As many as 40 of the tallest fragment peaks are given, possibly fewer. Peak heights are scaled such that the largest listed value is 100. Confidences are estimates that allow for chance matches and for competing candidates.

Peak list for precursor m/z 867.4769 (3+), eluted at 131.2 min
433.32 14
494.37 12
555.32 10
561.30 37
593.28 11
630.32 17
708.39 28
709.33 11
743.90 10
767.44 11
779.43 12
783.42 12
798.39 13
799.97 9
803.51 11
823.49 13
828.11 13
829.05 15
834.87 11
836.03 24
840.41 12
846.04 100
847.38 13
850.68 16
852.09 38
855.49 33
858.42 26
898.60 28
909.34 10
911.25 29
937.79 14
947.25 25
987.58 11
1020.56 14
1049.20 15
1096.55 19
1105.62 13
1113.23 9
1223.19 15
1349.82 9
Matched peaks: 846.04 = b14++; 852.09 = y15++; 561.30 = y4+; 708.39 = y5+; 898.60 = b6+; 947.25 = b16++; 1096.55 = y9+; 1049.20 = b18++; 433.32 = y2+; 1020.56 = b17++; 823.49 = y14++; 783.42 = b5+; 779.43 = y6+; 709.33 = y5+ isotope; 555.32 = b3+; 909.34 = y16++; 743.90 = b12-H2O++; 1349.82 = b11-H2O+; 1113.23 = b20++
Matches:
1. [TMT6plex]-VLLIDDGPTLTHGEMAFGAGK[TMT6plex]	high
Formula: C111[13C]8H192N26[15N]2O34S; Monoisotopic mass: 2599.4086 Da; Mass error: +0.1 ppm; Intensity explained: 56%; Bond coverage: 12 of 20; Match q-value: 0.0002; Source protein: Cobalamin synthesis protein P47K (PAPYR_6463, A0ABQ8UME8); Protein positions: 876-896; Order not shown by the fragments: V1-L3, I4-D5, P8-H12, G13-E14

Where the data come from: Organism of origin: Paratrimastix pyriformis. Sample conditions: material: cells; tmt channels: differential centrifugation subcellular fractions (LOPIT). The proteins underwent trypsin digestion. Spectra were acquired by CID fragmentation; the instrument was Orbitrap Fusion. Fragment masses are of low resolution, good to about 0.5 m/z.